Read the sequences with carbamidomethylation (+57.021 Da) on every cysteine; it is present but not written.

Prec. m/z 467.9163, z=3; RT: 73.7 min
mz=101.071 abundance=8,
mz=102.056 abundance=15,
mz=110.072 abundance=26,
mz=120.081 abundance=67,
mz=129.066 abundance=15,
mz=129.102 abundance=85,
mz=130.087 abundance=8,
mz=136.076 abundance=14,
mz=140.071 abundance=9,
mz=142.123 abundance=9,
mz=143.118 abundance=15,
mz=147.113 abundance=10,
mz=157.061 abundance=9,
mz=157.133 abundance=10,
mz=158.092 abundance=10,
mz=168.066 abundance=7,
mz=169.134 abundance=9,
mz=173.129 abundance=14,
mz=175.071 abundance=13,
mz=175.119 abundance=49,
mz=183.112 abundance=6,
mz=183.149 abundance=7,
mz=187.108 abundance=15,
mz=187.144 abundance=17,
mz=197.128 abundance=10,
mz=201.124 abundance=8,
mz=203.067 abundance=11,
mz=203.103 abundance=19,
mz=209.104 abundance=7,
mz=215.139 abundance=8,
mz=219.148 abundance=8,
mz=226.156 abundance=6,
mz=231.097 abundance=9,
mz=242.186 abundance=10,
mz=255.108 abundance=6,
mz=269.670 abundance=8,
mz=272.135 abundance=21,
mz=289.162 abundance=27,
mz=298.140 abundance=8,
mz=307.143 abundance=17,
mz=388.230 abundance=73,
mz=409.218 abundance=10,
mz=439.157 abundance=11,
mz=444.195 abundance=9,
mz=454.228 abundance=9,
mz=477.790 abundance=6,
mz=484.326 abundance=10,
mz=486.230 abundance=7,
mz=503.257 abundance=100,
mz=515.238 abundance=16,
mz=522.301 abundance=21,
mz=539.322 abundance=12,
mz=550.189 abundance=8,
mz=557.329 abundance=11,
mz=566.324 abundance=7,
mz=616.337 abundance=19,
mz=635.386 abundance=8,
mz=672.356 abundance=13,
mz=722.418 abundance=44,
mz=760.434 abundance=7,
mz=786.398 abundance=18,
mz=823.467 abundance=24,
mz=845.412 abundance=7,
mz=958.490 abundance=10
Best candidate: N[Deamidated]SLKIDNLDVNR
Posterior probability: 99%
Modifications: deamidation on N1
Precursor error: +0.8 ppm
Intensity explained: 37%
Bonds covered: 9 of 11
Protein: PC4 and SFRS1-interacting protein (PSIP1, O75475)
Taxon: Homo sapiens
Precursor neutral mass: 1400.727 Da
Labelled peaks:
mz=101.071 abundance=8 id=unknown,
mz=102.056 abundance=15 id=unknown,
mz=110.072 abundance=26 id=unknown,
mz=120.081 abundance=67 id=unknown,
mz=129.066 abundance=15 id=unknown,
mz=129.102 abundance=85 id=unknown,
mz=130.087 abundance=8 id=unknown,
mz=136.076 abundance=14 id=unknown,
mz=140.071 abundance=9 id=unknown,
mz=142.123 abundance=9 id=unknown,
mz=143.118 abundance=15 id=unknown,
mz=147.113 abundance=10 id=unknown,
mz=157.061 abundance=9 id=unknown,
mz=157.133 abundance=10 id=unknown,
mz=158.092 abundance=10 id=y_1-NH3,
mz=168.066 abundance=7 id=unknown,
mz=169.134 abundance=9 id=unknown,
mz=173.129 abundance=14 id=unknown,
mz=175.071 abundance=13 id=a_2,
mz=175.119 abundance=49 id=y_1,
mz=183.112 abundance=6 id=unknown,
mz=183.149 abundance=7 id=unknown,
mz=187.108 abundance=15 id=unknown,
mz=187.144 abundance=17 id=unknown,
mz=197.128 abundance=10 id=unknown,
mz=201.124 abundance=8 id=unknown,
mz=203.067 abundance=11 id=b_2,
mz=203.103 abundance=19 id=unknown,
mz=209.104 abundance=7 id=unknown,
mz=215.139 abundance=8 id=unknown,
mz=219.148 abundance=8 id=unknown,
mz=226.156 abundance=6 id=unknown,
mz=231.097 abundance=9 id=unknown,
mz=242.186 abundance=10 id=unknown,
mz=255.108 abundance=6 id=unknown,
mz=269.670 abundance=8 id=unknown,
mz=272.135 abundance=21 id=y_2-NH3,
mz=289.162 abundance=27 id=y_2,
mz=298.140 abundance=8 id=b_3-H2O,
mz=307.143 abundance=17 id=unknown,
mz=388.230 abundance=73 id=y_3,
mz=409.218 abundance=10 id=unknown,
mz=439.157 abundance=11 id=unknown,
mz=444.195 abundance=9 id=unknown,
mz=454.228 abundance=9 id=unknown,
mz=477.790 abundance=6 id=unknown,
mz=484.326 abundance=10 id=unknown,
mz=486.230 abundance=7 id=y_4-NH3,
mz=503.257 abundance=100 id=y_4,
mz=515.238 abundance=16 id=unknown,
mz=522.301 abundance=21 id=unknown,
mz=539.322 abundance=12 id=b_5-H2O,
mz=550.189 abundance=8 id=unknown,
mz=557.329 abundance=11 id=b_5,
mz=566.324 abundance=7 id=unknown,
mz=616.337 abundance=19 id=y_5,
mz=635.386 abundance=8 id=unknown,
mz=672.356 abundance=13 id=b_6,
mz=722.418 abundance=44 id=unknown,
mz=760.434 abundance=7 id=unknown,
mz=786.398 abundance=18 id=b_7,
mz=823.467 abundance=24 id=unknown,
mz=845.412 abundance=7 id=y_7,
mz=958.490 abundance=10 id=y_8

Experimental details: Taxonomy: Homo sapiens. The sample: material: peripheral blood mononuclear cells; treatment: untreated control; extract: nuclear proteins; method: Q Exactive LC-MS/MS. Peptides were generated by digestion with trypsin. Fragmented using HCD.